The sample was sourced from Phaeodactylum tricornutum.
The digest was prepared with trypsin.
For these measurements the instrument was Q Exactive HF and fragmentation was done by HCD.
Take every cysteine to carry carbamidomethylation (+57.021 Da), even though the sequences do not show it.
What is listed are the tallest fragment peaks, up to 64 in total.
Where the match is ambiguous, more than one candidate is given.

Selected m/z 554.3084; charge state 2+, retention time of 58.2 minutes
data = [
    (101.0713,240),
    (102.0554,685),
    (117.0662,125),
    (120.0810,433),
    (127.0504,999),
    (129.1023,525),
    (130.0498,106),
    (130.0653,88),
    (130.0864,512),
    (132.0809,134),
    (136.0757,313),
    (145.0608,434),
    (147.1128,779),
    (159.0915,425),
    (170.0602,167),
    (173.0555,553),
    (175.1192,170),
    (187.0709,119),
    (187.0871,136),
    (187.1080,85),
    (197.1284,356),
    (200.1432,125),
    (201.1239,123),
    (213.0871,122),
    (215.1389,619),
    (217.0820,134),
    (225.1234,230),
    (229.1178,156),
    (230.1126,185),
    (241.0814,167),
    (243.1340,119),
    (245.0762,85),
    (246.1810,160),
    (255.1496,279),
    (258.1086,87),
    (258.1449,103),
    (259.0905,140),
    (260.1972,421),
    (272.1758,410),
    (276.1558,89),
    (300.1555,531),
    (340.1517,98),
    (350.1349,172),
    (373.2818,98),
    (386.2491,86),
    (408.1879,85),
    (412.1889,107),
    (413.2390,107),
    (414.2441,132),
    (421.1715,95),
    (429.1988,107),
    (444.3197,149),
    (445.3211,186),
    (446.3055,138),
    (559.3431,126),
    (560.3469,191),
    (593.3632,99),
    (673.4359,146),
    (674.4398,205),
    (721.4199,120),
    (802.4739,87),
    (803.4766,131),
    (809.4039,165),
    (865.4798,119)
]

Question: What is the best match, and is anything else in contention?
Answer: ELGSGAFSIVK
Posterior probability: 0.99

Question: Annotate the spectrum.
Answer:
y1	147.1128
a1	102.0554
a2	215.1389
b3	300.1555
y1-H2O	129.1023
y1-NH3	130.0864
immonium F	120.0810
b2-H2O	225.1234
y2	246.1810
y7	721.4199
y9	865.4798
b2	243.1340
LGS internal	258.1449
y5	593.3632

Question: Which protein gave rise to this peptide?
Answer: non-specific serine/threonine protein kinase (chk2, B7FUM9), residues 46 to 56.

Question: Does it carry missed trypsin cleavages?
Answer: No.

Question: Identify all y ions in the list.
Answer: y1, y2, y5, y7 and y9.